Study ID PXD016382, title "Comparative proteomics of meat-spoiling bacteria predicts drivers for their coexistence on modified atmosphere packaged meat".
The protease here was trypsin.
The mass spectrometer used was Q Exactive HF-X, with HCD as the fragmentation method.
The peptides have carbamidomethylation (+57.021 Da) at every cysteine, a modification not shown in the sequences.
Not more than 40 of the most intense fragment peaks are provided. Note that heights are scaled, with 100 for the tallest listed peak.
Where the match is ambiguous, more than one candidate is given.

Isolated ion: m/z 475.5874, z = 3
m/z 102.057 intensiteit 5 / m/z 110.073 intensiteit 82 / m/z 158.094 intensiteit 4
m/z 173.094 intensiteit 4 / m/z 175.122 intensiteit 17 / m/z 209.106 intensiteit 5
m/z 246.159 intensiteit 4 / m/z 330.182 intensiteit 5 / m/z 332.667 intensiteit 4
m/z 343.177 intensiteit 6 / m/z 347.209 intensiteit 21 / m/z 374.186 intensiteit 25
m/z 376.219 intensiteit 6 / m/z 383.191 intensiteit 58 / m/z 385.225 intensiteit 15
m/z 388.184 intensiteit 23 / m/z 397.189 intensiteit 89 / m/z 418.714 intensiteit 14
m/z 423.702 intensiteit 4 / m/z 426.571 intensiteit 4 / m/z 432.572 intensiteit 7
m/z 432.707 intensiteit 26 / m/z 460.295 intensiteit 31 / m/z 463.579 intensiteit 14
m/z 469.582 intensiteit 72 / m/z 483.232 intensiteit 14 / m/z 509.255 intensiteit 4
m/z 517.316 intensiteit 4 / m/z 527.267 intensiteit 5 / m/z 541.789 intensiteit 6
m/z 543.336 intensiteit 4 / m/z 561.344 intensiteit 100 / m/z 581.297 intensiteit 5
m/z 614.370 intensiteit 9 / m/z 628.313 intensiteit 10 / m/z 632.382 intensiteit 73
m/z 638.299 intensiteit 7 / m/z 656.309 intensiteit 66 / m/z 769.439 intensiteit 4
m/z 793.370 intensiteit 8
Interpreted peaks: 175.122 is y1 | 246.159 is y2 | 347.209 is y3 | 460.295 is y4 | 561.344 is y5 | 632.382 is y6 | 769.439 is y7 | 385.225 is y7++ | 541.789 is y10++ | 432.572 is y12+++ | 343.177 is b3 | 527.267 is b5 | 656.309 is b6 | 793.370 is b7 | 397.189 is b7++ | 432.707 is b8++ | 483.232 is b9++ | 158.094 is y1-NH3 | 330.182 is y3-NH3 | 543.336 is y5-H2O | 614.370 is y6-H2O | 376.219 is y7-H2O++ | 509.255 is b5-H2O | 638.299 is b6-H2O | 388.184 is b7-H2O++ | 423.702 is b8-H2O++ | 581.297 is b11-H2O++ | 102.057 is a1 | 628.313 is a6 | 469.582 is parent-H2O+++ | 173.094 is AT internal | 209.106 is HA internal | 110.073 is immonium H
Possible peptides: {"EGRPSEHATLTAR": "secure, 99%"}
PTMs: none | Calculated mass: 1423.7168 Da | Mass error: +16.5 ppm | Bond coverage: 10 of 12 | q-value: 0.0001 | Protein's organism: Brochothrix thermosphacta | Observed mass: 1423.740 Da | Residues the ladder does not order: G2-R3, P4-S5